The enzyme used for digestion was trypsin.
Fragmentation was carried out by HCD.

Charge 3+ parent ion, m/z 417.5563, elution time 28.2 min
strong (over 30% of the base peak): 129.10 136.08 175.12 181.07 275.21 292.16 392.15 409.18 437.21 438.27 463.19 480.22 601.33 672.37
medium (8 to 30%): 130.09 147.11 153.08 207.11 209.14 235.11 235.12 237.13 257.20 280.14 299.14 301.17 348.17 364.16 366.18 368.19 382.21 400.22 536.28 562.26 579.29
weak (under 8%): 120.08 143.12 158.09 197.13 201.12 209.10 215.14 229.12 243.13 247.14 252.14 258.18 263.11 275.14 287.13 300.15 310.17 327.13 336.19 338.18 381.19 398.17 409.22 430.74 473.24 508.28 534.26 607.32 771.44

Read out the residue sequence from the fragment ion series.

For precursor m/z 417.5563 and charge 3+: neutral mass 1249.647 Da.

y ladder from the C-terminus, baseline water + proton = 19.018:
y1 147.11: +128.09 = K
y2 275.21: +128.10 = K
y3 438.27: +163.06 = Y
y4 601.33: +163.06 = Y
y5 672.37: +71.04 = A
y6 771.44: +99.07 = V
Step from the final y ion to the whole peptide (MH+): 479.21 = a stretch of undetermined residues

b series from the N-terminal end, starting value H+ (1.007):
b1 181.07: +180.06 = H with the terminal +43.01
b2 280.14: +99.07 = V
b3 409.18: +129.04 = E
b4 480.22: +71.04 = A
b5 579.29: +99.07 = V

(carb)-HVEAVAYYKK is the matched peptide, and its calculated mass is 1249.646 Da.

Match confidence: 99%
Peaks accounted for:
129.10	y1-H2O
130.09	y1-NH3
136.08	imm(Y)
147.11	y1
153.08	a1
181.07	b1
201.12	internal VE-CO
207.11	internal AY-CO
229.12	internal VE
235.11	internal AY
252.14	a2
257.20	y2-H2O
258.18	y2-NH3
275.21	y2
280.14	b2
292.16	internal YK
299.14	internal YY-CO
300.15	internal VEA
301.17	y4++
327.13	internal YY
381.19	a3
398.17	internal AYY
409.18	b3
438.27	y3
480.22	b4
579.29	b5
601.33	y4
672.37	y5
771.44	y6